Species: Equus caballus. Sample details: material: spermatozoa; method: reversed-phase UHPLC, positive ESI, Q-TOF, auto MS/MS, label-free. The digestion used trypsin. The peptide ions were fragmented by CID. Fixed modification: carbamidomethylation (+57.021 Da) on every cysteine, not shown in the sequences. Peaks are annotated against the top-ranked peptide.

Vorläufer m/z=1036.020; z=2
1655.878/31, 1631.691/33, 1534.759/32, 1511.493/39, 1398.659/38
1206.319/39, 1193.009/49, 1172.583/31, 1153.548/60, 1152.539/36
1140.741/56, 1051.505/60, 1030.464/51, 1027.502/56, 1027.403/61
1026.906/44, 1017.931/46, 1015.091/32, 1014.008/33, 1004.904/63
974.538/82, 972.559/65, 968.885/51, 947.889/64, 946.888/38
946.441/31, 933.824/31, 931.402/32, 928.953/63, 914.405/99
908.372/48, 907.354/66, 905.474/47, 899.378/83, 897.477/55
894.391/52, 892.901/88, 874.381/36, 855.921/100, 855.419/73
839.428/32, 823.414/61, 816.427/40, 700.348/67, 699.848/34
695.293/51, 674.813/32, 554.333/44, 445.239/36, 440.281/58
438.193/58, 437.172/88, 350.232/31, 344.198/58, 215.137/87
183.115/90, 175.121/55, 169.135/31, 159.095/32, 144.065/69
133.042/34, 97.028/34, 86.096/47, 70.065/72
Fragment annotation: 1051.51 = y9 | 1152.54 = y10 | 699.85 = y12++ | 855.42 = y15++ | 928.95 = y16++ | 215.14 = b2 | 344.20 = b3-H2O | 1027.50 = precursor-NH3++ | 70.07 = Imm-P | 86.10 = Imm-L/I | 855.92 = y15++ 13C
Peptide candidates:
* ITFPVDFVTADKFEENAK - 90%
Intensity explained: 21%
Bond coverage: 5 of 17
Source protein: Phosphoglycerate kinase 2 (PGK2, Q8MIF7)
Protein positions: 280-297
Organism: Equus caballus
Neutral mass: 2070.025 Da
Residues the ladder does not order: I1-T2, P4-D6, F7-V8, A10-K18